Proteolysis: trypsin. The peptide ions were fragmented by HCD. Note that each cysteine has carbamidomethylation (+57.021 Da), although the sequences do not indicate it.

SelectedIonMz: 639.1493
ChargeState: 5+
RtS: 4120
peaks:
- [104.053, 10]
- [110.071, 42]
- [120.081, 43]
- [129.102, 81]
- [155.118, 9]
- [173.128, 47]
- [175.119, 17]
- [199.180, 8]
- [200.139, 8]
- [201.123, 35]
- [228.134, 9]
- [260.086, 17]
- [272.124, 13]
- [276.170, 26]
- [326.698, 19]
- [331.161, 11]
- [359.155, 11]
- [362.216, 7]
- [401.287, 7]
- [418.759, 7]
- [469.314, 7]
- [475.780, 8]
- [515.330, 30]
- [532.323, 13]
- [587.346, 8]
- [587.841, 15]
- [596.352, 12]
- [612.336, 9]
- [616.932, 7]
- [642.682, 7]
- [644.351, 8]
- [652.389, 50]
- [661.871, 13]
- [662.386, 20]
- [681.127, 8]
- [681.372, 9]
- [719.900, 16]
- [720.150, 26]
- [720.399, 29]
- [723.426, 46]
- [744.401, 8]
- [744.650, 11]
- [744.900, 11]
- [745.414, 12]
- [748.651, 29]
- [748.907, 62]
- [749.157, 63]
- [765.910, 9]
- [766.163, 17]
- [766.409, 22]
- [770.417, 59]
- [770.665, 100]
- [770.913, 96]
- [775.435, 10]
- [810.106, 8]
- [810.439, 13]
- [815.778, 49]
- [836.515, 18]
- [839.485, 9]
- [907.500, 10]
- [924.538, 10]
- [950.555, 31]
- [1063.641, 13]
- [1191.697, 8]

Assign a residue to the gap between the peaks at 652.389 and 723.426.
Measured gap 71.037 versus residue mass 71.037: a match to alanine (A).

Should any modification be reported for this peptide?
No, none.

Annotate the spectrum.
175.119 → y1
401.287 → y3
515.330 → y4
652.389 → y5
326.698 → y5^2+
723.426 → y6
362.216 → y6^2+
836.515 → y7
418.759 → y7^2+
950.555 → y8
475.780 → y8^2+
1063.641 → y9
532.323 → y9^2+
1191.697 → y10
596.352 → y10^2+
661.871 → y11^2+
775.435 → y13^2+
839.485 → y14^2+
924.538 → y16^2+
662.386 → y17^3+
815.778 → y21^3+
907.500 → y23^3+
201.123 → b2
587.841 → y10-NH3^2+
173.128 → a2
200.139 → internal-NL-CO
228.134 → internal-NL
260.086 → internal-SDG
272.124 → internal-DGV
276.170 → internal-FK
359.155 → internal-SDGV
469.314 → internal-LKNL
104.053 → imm. M
110.071 → imm. H
120.081 → imm. F

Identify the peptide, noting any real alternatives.
#1 LSDGVFKPDTFHGLKNLMQLNLAHNILR - 99%

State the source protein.
Prolargin (PRELP, P51888), residues 207 to 234.

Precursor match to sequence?
Expected m/z 639.1487; deviation +0.9 ppm.

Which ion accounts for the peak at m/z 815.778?
Peak m/z 815.778 -> y21^3+: the last 21 residues (PDTFHGLKNLMQLNLAHNILR), charge 3+.